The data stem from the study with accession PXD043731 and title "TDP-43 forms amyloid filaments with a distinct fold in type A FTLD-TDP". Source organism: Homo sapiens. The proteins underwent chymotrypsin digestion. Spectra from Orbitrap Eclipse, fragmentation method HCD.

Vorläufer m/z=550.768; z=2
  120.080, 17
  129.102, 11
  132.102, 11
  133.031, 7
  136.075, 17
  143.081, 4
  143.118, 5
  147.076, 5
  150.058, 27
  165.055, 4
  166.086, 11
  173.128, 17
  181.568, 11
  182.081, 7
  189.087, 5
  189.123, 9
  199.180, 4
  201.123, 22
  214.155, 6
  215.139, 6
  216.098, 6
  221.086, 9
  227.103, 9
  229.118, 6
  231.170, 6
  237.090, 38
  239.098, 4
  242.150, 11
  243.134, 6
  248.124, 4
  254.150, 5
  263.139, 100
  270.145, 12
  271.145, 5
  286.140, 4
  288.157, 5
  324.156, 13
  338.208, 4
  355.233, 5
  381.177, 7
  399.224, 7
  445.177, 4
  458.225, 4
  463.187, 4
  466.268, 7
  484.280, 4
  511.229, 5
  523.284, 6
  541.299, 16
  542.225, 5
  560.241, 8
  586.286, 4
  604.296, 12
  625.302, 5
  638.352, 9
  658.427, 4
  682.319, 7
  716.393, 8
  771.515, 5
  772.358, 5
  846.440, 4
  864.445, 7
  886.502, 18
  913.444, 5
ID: QLLEGPPESM [0.99]
Elemental formula: C47H77N11O17S
Explained intensity: 29%
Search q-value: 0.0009
Neutral mass: 1099.521 Da
Termini: one end was not made by the enzyme
Residues the ladder does not order: Q1-L2, P7-E8
Peak identities:
y1: 150.058
a2: 214.155
y2: 237.090
b2: 242.150
internal-PPE: 324.156
b3-NH3: 338.208
b3: 355.233
internal-EGPP: 381.177
y4-H2O: 445.177
y4: 463.187
b4-H2O: 466.268
b4: 484.280
b5-H2O: 523.284
b5: 541.299
y5-H2O: 542.225
y5: 560.241
b6: 638.352
b8-H2O: 846.440
b8: 864.445